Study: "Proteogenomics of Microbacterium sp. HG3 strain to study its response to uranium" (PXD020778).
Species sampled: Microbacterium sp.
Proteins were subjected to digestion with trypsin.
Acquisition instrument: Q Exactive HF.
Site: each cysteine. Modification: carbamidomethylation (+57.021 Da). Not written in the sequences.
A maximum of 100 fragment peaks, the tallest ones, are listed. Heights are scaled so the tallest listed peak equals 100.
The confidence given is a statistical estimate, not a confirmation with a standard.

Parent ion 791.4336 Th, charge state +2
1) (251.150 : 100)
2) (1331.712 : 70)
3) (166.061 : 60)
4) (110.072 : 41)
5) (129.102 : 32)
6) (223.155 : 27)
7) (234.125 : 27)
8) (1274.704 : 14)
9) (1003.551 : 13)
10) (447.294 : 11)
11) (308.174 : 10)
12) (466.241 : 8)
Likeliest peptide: IHGSALGADELAATKK
Est. probability: 90%
Modifications: none
Elemental formula: C68H116N20O23
Theoretical neutral mass: 1580.8522 Da
Precursor error: +0.3 ppm
Cleavages seen: 5 of 15
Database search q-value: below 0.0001
Observed mass: 1580.853 Da
Order not shown by the fragments: I1-H2, S4-A5, G7-A12, A13-K16
Labelled peaks:
imm H 110.072
y1-H2O+ 129.102
a2+ 223.155
b2+ 251.150
b3+ 308.174
y4+ 447.294
b5+ 466.241
y10+ 1003.551
y13+ 1274.704
y14+ 1331.712